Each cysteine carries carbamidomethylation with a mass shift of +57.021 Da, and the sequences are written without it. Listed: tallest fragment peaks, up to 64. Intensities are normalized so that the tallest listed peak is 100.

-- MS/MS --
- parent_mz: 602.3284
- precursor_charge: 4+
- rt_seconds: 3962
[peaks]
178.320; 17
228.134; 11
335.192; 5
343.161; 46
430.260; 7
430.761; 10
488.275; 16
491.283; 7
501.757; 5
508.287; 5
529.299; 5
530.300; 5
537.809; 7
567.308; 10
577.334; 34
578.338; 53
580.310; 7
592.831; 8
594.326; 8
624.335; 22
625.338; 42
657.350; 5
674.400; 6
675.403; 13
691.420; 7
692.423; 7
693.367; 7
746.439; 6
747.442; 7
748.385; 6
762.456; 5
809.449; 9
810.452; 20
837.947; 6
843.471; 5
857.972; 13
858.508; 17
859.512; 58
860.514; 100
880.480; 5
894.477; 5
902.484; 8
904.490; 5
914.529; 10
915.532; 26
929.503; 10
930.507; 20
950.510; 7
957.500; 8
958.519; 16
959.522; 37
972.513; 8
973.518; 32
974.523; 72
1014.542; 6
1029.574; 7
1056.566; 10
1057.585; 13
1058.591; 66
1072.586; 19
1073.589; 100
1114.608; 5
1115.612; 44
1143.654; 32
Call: KAYQQGRPVIDVALEHTDLPR
ID confidence: probable
PTMs: none
Precursor error: +1.2 ppm
Share of listed intensity explained: 6%
Stretches of unproven order: K1-Y3, Q5-G6, R7-P8, V9-E15, H16-R21
Explained peaks:
| m/z | ion |
|---|---|
| 958.519 | y_17(2+) |
| 857.972 | z_15(2+) |
| 929.503 | b_8 |
| 693.367 | c_6 |
| 950.510 | z_17(2+) |
| 1014.542 | z_18(2+) |
| 843.471 | c_15(2+) |
| 508.287 | c_4 |

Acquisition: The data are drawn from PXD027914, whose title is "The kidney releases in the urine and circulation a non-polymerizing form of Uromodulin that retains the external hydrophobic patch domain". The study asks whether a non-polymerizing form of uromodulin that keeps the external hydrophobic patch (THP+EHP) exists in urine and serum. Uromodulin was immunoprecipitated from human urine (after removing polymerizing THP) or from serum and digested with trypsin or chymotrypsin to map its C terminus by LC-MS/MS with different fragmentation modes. The protein sample was treated with trypsin for digestion. Fragmentation technique: EThcD.